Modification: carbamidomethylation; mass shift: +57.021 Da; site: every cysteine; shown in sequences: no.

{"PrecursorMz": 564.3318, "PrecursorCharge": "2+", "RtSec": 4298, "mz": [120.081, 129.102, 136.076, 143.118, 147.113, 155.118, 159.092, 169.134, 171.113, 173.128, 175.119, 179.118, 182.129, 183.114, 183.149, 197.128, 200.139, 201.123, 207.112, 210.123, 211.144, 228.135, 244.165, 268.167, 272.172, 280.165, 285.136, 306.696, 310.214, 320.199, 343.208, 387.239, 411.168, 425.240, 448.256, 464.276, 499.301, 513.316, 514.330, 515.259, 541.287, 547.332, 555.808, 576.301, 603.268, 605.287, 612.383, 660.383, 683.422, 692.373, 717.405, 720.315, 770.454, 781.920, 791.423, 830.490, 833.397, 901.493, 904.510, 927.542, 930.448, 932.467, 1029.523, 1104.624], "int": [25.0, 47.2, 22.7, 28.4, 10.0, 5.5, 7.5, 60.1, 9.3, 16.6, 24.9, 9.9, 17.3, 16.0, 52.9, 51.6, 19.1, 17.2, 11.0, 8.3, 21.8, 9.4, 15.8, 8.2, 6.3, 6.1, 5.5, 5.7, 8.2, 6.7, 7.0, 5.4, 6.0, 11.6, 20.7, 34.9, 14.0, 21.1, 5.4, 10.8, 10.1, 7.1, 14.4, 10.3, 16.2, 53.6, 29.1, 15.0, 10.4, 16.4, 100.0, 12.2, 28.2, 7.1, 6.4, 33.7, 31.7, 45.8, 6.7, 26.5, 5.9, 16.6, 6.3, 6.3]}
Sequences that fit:
* LSPLGFGLAPR, 99%
Chemical formula: C53H86N14O13 | Share of listed intensity explained: 30% | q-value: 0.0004 | Precursor neutral mass: 1126.649 Da | Cleavage: one end was not made by the enzyme
Peak assignments:
717.405  y7
464.276  y9²⁺
830.490  y8
927.542  y9
120.081  immonium F
175.119  y1
513.316  y5
201.123  b2
173.128  a2
183.114  b2-H2O
660.383  y6
268.167  PLG internal
343.208  y3
272.172  y2
280.165  b3-H2O

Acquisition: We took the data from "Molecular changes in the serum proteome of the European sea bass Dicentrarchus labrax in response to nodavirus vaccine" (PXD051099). The sample comes from Dicentrarchus labrax. Sample details: material: blood serum. Enzyme: trypsin. The data come from Orbitrap Exploris 480.